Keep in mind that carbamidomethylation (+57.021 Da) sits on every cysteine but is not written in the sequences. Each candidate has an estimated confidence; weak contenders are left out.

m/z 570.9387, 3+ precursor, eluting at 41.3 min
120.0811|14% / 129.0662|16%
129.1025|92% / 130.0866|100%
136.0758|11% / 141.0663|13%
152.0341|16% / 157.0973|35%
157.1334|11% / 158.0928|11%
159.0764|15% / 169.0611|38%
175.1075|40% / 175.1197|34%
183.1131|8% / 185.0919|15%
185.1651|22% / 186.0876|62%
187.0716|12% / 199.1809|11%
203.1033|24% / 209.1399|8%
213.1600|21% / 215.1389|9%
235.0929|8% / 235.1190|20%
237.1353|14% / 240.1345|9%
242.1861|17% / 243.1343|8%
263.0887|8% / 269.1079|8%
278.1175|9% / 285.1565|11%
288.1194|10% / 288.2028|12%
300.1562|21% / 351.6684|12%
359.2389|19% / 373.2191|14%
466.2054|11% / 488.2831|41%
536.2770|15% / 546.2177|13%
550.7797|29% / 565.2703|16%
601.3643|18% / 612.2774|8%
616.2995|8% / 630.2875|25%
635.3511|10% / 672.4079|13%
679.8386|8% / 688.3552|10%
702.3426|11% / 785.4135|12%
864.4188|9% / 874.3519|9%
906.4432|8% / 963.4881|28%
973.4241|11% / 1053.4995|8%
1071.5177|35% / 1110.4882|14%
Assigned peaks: y3 +MGA (278.12), y5 +HM (546.22), y9 (874.35), y10 +V (973.42), y11 +H (1110.49), b2 +TT (203.10), y2-18 (129.07), b2-18 (185.09), a2 (175.11)
Top candidate: TTGEIVHVDGGVHMMGA - 0.90
PTMs: none
Chemical formula: C71H115N21O24S2
Mass error: +4.5 ppm
Share of listed intensity explained: 12%
Bond coverage: 6 of 16
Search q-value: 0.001
From protein: Enoyl-[acyl-carrier-protein] reductase [NADH] (fabI, A0ABY6IGC1)
Protein positions: 238-254
Species: Streptomyces peucetius
Neutral mass: 1709.794 Da
Order not fixed by the main ion series: G3-V6, D9-V12, H13-M14, M15-A17

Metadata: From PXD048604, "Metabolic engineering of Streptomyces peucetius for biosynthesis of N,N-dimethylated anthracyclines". Derived from Streptomyces peucetius subsp. caesius. Cleaved with trypsin. Spectra were acquired by HCD fragmentation; the instrument was Q Exactive HF.